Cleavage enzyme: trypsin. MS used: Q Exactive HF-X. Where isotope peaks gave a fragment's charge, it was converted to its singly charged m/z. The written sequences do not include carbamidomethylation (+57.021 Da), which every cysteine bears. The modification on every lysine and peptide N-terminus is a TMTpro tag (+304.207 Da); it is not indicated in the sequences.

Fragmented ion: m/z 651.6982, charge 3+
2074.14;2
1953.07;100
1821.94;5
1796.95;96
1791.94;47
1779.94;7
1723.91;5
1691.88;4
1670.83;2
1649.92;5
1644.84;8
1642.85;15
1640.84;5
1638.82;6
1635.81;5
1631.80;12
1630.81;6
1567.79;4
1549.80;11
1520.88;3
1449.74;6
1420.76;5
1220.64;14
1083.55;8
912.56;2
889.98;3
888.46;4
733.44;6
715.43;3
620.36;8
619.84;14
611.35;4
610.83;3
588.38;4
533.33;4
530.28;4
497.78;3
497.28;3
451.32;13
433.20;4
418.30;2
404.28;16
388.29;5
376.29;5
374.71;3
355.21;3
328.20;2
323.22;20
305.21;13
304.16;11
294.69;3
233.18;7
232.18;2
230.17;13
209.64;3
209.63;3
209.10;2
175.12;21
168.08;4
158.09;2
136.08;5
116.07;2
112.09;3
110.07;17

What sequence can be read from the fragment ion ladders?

The neutral mass of the precursor (m/z 651.6982, 3+) is 1952.073 Da.

In the y series, reading runs from the C-terminus and begins at water plus a proton (19.018):
y1 175.12: +156.10 = R
y2 304.16: +129.04 = E
y3 433.20: +129.04 = E
y? 1220.64: +787.44 = a gap that this step does not resolve
y? 1420.76: +200.12 = a gap (could be L/I + S, or T + V, in either order)
y? 1549.80: +129.04 = E
Step from the last y ion to MH+: 403.28 = V with the terminal +304.21

b series (read from the N-terminus; start 1.007, a proton):
b1 404.28: +403.27 = V with the terminal +304.21
b2 533.33: +129.05 = E
b3 620.36: +87.03 = S
b4 733.44: +113.08 = L/I
b? 1520.88: +787.44 = a gap that this step does not resolve
b? 1649.92: +129.04 = E
Gap from the last b ion to MH+ - H2O: 285.15 = a gap (could be E + R, or V + W, in either order)

The steps fix VESL[787.44 Da]EER, where a mass stands for residues that they leave open. Any L could be I.

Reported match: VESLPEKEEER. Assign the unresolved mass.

787.44 = PEK[TMTpro]E (calculated 787.440)
Calculated mass 1952.071 Da; observed 1952.073 Da.

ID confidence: almost certain
Peak annotations: parent at 1953.07; y1 at 175.12; b1 at 404.28; y7 at 1220.64; cleaved tag at 305.21; y2 at 304.16; y10 at 1549.80; b3 at 620.36; b4 at 733.44; b9 at 1649.92; a1 at 376.29; y9 at 1420.76; y3 at 433.20; b2 at 533.33; y5++ at 497.78; b8 at 1520.88; y7++ at 610.83; imm R-NH3 at 112.09; b4-H2O at 715.43; b10++ at 889.98; y1-NH3 at 158.09